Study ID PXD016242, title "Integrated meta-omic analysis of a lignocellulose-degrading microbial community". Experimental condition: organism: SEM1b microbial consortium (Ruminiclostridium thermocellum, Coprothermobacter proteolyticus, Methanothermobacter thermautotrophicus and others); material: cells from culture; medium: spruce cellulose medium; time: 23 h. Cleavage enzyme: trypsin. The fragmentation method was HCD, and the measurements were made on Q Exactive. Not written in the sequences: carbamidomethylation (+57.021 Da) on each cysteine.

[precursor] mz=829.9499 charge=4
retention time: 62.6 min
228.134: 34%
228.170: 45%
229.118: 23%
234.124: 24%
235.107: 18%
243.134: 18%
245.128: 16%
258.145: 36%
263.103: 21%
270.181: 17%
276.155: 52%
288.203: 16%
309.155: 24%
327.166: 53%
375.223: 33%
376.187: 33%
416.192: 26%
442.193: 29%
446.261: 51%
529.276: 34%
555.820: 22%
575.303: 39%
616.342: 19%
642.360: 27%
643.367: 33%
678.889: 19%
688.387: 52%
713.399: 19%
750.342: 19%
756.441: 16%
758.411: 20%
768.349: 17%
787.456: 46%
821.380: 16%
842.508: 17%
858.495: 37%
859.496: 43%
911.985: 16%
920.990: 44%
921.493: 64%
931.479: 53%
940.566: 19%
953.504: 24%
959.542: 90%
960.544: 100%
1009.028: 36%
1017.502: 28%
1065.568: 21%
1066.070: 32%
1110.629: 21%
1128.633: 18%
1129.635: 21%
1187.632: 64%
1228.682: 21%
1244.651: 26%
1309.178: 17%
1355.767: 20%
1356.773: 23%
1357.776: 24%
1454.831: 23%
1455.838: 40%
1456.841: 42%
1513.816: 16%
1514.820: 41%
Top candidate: LLLDFVQNPFITEESVEKEKDIIAQEIR (60%)
Measured neutral mass: 3315.770 Da
Identified fragments: y2 288.20, y5 616.34, y7 842.51, y17^2 1009.03, y18^2 1065.57, y21^2 1244.65, y18^2 13C 1066.07